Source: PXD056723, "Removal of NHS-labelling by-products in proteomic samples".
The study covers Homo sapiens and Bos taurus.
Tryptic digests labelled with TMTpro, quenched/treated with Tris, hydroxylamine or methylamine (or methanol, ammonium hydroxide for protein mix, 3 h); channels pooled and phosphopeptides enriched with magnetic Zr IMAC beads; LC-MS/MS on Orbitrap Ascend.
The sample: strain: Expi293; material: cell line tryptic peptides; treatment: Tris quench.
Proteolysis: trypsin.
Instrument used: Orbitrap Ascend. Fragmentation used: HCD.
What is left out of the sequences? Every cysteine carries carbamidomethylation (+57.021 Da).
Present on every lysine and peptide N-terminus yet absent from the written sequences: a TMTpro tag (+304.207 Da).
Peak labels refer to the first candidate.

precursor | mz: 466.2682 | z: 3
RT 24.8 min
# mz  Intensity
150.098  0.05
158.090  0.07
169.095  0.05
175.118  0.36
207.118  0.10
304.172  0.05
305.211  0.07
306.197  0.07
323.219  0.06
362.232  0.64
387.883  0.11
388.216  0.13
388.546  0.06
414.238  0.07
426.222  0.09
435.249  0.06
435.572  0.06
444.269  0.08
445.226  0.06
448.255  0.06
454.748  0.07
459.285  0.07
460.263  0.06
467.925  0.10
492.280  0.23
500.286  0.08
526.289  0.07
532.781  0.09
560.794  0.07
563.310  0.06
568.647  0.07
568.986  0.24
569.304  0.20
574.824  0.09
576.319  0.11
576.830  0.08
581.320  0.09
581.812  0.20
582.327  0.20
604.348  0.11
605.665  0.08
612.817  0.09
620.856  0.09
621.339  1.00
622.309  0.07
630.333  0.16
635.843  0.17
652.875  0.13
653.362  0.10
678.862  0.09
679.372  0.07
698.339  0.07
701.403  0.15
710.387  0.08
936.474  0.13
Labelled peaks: y1+ +R = 175.118, y4+ +PAA = 414.238, y6+ +PA = 582.327, y7+ +A = 653.362, y8+ +G = 710.387, y10+ +PE = 936.474, b7++ = 492.280, b9++ +PA = 576.319, y1-NH3+ = 158.090, prec-H2O+++ = 460.263, cleaved tag = 305.211
ID: RPEGAPAPAAR, 99%
Modified residues: only the fixed ones; Molecular formula: C54[13C]7H102N18[15N]2O17; Theoretical neutral mass: 1395.7907 Da; Mass error: -5.7 ppm; Share of listed intensity explained: 21%; Bonds covered: 7 of 10; Protein's organism: Homo sapiens; Order not shown by the fragments: P2-E3, P6-A7, P8-A9